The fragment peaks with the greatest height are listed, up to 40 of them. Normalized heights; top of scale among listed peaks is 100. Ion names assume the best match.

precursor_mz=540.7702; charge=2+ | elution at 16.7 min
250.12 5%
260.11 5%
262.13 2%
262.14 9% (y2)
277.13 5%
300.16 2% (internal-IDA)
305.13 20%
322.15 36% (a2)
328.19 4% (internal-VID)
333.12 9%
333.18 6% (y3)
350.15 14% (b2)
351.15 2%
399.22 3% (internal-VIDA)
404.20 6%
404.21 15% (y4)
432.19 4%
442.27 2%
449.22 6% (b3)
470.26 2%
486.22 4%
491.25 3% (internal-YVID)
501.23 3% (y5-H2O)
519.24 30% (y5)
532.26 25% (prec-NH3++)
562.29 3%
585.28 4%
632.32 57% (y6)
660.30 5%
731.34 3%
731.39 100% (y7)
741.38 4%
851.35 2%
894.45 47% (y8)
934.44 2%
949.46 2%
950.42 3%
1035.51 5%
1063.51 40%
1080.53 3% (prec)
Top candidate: WYVIDAADK
Confidence: 99%
Also possible: n/a
Modifications: none | Elemental formula: C51H73N11O15 | Monoisotopic mass: 1079.5288 Da | Backbone bonds with an ion: 7 of 8 | Species: Akkermansia muciniphila | Measured neutral mass: 1079.526 Da | Order taken from the database: D8-K9

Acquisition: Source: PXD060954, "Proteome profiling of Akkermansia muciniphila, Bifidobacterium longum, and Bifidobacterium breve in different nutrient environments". The sample was obtained from Akkermansia muciniphila ATCC BAA-835. Sample details: strain: ATCC BAA-835; treatment: monoculture; medium: BHI base medium; material: cell pellet; time: 24 h. Digestion enzyme: trypsin. What were the spectra measured on? timsTOF Pro.